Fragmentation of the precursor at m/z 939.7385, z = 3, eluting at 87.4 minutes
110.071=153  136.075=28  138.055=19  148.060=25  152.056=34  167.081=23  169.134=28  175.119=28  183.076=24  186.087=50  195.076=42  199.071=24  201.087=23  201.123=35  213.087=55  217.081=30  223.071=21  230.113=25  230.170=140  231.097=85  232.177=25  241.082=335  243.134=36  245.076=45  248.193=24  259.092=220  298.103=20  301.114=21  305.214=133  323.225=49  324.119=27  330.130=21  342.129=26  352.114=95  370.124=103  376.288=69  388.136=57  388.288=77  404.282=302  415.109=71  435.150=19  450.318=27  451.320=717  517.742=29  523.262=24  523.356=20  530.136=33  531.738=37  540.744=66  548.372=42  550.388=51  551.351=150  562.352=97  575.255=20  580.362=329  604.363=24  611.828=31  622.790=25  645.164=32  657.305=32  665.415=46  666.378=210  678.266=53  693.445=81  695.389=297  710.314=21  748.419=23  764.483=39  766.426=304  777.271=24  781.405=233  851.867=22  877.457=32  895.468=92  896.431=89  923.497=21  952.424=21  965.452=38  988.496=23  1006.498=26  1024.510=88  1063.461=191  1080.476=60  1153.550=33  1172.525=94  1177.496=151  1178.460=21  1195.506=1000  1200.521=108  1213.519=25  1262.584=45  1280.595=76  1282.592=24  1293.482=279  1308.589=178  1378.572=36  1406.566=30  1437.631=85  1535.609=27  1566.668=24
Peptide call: [TMTpro]-VFDDDS[Phospho]DDIEEEEEADEK[TMTpro] (prob. 99%)
Modified residues: a TMTpro tag on the N-terminus, phosphorylation on S6 and a TMTpro tag on K18
Calculated monoisotopic mass: 2816.1934 Da
Bonds covered: 16 of 17
Species: Mus musculus
Order taken from the database: S6-D7
Identified fragments:
mz,ion
1195.506,b8-H3PO4
451.320,y1
241.082,int EE-H2O
580.362,y2
766.426,y4
404.282,b1
695.389,y3
1293.482,b8
781.405,b4
259.092,int EE
666.378,b3
1308.589,b9-H3PO4
551.351,b2
305.214,tag ion
370.124,int EEE-H2O
562.352,y2-H2O
895.468,y5
896.431,b5
1024.510,y6
231.097,int EE-CO
1437.631,b10-H3PO4
376.288,a1
1080.476,b7-H3PO4
388.136,int EEE
245.076,int DE
965.452,b6-H3PO4
243.134,int IE
1378.572,a9
1153.550,y7
877.457,y5-H2O
217.081,int DE-CO
1406.566,b9
1535.609,b10
1006.498,y6-H2O
1282.592,y8
183.076,int EA-H2O
1566.668,b11-H3PO4
201.087,int EA
748.419,y4-H2O
1178.460,b7
330.130,int EEA
523.356,a2

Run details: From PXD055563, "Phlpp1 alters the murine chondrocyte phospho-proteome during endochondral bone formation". Material from Mus musculus was analysed. Experimental condition: material: chondrocytes; extract: phosphopeptide enriched (Fe-NTA); fraction: 04. Proteolysis was carried out with trypsin. Tandem mass spectra were obtained on Orbitrap Fusion Lumos.